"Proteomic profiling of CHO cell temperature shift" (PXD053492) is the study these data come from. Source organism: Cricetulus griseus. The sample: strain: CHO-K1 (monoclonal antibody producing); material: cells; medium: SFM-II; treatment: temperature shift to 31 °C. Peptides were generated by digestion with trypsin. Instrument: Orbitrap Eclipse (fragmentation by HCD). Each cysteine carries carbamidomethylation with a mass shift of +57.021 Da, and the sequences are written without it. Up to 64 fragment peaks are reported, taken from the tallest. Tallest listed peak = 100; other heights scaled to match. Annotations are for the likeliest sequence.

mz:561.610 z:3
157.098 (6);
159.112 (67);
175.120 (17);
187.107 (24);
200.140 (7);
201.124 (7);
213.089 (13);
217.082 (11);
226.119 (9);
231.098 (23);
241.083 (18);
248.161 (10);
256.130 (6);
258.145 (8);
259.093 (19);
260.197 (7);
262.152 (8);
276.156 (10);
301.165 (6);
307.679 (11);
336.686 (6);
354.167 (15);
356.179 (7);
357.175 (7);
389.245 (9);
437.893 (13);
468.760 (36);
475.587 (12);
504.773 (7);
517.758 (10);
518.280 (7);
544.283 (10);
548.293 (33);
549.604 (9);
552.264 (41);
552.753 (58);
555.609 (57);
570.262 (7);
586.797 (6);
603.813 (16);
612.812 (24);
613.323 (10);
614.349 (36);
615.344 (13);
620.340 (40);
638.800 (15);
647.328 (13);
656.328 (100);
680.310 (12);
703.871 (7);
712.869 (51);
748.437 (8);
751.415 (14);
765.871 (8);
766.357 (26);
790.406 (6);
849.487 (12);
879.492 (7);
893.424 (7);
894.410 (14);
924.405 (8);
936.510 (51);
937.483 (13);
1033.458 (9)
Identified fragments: 276.16 = y2, 389.25 = y3, 614.35 = y5, 307.68 = y5++, 751.42 = y6, 879.49 = y7, 504.77 = y8++, 548.29 = y9++, 612.81 = y10++, 656.33 = y11++, 712.87 = y12++, 259.09 = b2, 258.15 = y2-H2O, 603.81 = y10-H2O++, 647.33 = y11-H2O++, 703.87 = y12-H2O++, 241.08 = b2-H2O, 354.17 = b3-H2O, 638.80 = b11-H2O++, 231.10 = a2, 555.61 = prec-H2O+++, 201.12 = int(LS), 217.08 = int(SE), 226.12 = int(PQ)
Assignment: EELSESEKHPQIEK, probability 99%
Explained intensity: 45%
Bonds covered: 10 of 13
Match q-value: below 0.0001
Observed mass: 1681.808 Da
Order not shown by the fragments: P10-Q11, E13-K14